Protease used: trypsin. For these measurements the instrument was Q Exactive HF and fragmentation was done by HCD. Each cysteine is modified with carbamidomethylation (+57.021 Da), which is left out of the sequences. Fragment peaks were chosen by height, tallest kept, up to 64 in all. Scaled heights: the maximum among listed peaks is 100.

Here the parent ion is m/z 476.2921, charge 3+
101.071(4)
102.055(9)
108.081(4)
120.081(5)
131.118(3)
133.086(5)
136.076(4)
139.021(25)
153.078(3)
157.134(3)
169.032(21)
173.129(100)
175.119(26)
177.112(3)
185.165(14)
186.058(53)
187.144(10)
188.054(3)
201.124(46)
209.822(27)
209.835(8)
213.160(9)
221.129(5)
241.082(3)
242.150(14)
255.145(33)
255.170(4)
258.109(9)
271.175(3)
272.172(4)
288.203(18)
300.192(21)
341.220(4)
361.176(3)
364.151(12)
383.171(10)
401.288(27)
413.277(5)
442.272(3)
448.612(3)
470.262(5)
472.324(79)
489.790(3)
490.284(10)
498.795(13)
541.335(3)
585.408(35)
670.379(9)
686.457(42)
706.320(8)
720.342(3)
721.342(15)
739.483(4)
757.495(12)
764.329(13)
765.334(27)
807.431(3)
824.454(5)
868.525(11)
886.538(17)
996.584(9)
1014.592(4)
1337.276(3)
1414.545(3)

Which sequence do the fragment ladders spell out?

Converting the precursor at m/z 476.2921 (3+) to neutral mass gives 1425.854 Da.

Start at 19.018 (water plus a proton) and follow the y series from the C-terminus:
y1 175.119: +156.101 = R
y2 288.203: +113.084 = L/I
y3 401.288: +113.085 = L/I
y4 472.324: +71.036 = A
y5 585.408: +113.084 = L/I
y6 686.457: +101.049 = T
y7 757.495: +71.038 = A
y8 886.538: +129.043 = E
y9 1014.592: +128.054 = Q
Whole peptide (MH+) minus the last y ion: 412.27 = a stretch that the mass alone does not identify

We read the b series from the N-terminus, starting from a proton (1.007):
b2 201.124: +200.117 = a mass that would fit L/I + S, or T + V
b3 300.192: +99.068 = V
b4 413.277: +113.085 = L/I
b5 541.335: +128.058 = Q
b6 670.379: +129.044 = E

From these steps alone: <200.117>VLQEATLALLR. L is written for L/I.

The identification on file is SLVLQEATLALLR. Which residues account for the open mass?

200.117: SL, 200.116 by calculation
Its calculated mass is 1425.856 Da, and the precursor gives 1425.854.

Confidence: 99%
Fragment assignments: Q immonium (101.071), E immonium (102.055), a2 (173.129), y1 (175.119), internal LV-CO (185.165), b2 (201.124), internal LV (213.160), internal LQ (242.150), internal QE (258.109), y2-NH3 (271.175), y2 (288.203), b3 (300.192), internal VLQ (341.220), y3 (401.288), b4 (413.277), internal VLQE (470.262), y4 (472.324), y9-H2O^2+ (498.795), b5 (541.335), y5 (585.408), b6 (670.379), y6 (686.457), y7-H2O (739.483), y7 (757.495), b8-H2O (824.454), y8-H2O (868.525), y8 (886.538), y9-H2O (996.584), y9 (1014.592)